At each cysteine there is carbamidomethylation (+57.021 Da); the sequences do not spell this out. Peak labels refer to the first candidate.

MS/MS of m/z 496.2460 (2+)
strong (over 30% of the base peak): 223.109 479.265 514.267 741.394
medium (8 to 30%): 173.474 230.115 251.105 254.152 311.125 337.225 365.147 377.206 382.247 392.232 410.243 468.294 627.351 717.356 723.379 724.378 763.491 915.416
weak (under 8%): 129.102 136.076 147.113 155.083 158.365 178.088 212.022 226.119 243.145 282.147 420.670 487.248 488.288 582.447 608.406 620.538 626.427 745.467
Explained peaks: 129.102 y1-H2O | 136.076 immonium Y | 147.113 y1 | 223.109 a2 | 251.105 b2 | 365.147 b3 | 377.206 y3 | 487.248 precursor-H2O^2+ | 514.267 y4 | 627.351 y5 | 723.379 y6-H2O | 741.394 y6
Possible sequences:
1. SYNIHTEK, 0.99
Elemental formula: C43H66N12O15
Precursor mass error: +0.4 ppm
Backbone bonds with an ion: 5 of 7
Source protein: Pyruvate decarboxylase (SJAG_04842, B6K7W8)
Protein's organism: Schizosaccharomyces japonicus
Neutral mass: 990.477 Da

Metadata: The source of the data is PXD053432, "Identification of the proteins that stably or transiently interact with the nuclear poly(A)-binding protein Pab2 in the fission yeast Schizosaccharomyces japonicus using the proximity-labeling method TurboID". Taxonomy: Schizosaccharomyces japonicus. Conditions of this sample: material: vegetative cells; genotype: Pab2-TurboID fusion; treatment: bait: Pab2-TurboID proximity labeling; extract: streptavidin enrichment of biotinylated proteins. Enzymatic digestion was performed using trypsin. Measured on Orbitrap Fusion (HCD).